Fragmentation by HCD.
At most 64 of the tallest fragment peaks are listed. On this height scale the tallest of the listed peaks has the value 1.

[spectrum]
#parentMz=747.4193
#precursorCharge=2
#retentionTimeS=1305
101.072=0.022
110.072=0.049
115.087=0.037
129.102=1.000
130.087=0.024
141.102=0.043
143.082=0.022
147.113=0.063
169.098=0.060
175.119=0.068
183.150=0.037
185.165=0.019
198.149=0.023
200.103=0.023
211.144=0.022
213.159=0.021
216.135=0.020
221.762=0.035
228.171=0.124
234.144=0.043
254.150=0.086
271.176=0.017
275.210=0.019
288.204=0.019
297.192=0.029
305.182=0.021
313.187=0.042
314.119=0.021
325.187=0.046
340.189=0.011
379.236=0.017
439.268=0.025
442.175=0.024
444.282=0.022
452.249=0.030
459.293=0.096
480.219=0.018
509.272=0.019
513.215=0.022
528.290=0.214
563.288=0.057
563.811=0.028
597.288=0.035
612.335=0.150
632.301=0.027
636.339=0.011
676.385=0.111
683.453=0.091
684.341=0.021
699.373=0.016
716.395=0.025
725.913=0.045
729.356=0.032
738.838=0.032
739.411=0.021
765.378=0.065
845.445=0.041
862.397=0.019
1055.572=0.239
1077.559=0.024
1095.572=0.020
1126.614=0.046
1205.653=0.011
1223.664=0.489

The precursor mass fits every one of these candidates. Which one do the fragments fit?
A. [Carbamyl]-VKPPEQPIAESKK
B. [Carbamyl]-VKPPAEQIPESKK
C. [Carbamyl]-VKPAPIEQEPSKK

Which one? C, [Carbamyl]-VKPAPIEQEPSKK.

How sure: 99%
Ions assigned: imm(Q) 101.072, a(1) 115.087, y(1)-H2O 129.102, y(1)-NH3 130.087, int PA-CO 141.102, b(1) 143.082, y(1) 147.113, int PA 169.098, int PI-CO 183.150, int PI 211.144, int SK 216.135, b(2)-NH3 254.150, b(2) 271.176, y(2) 275.210, int KPA 297.192, int PSK 313.187, int PIE 340.189, int PAPI 379.236, b(4) 439.268, y(4) 459.293, b(9)-H2O(2+) 509.272, y(9)(2+) 528.290, y(10)(2+) 563.811, int PIEQE 597.288, y(11)(2+) 612.335, int PAPIEQ 636.339, y(12)(2+) 676.385, y(6)-NH3 699.373, y(6) 716.395, y(7) 845.445, y(9) 1055.572, y(10) 1126.614, y(11)-H2O 1205.653, y(11) 1223.664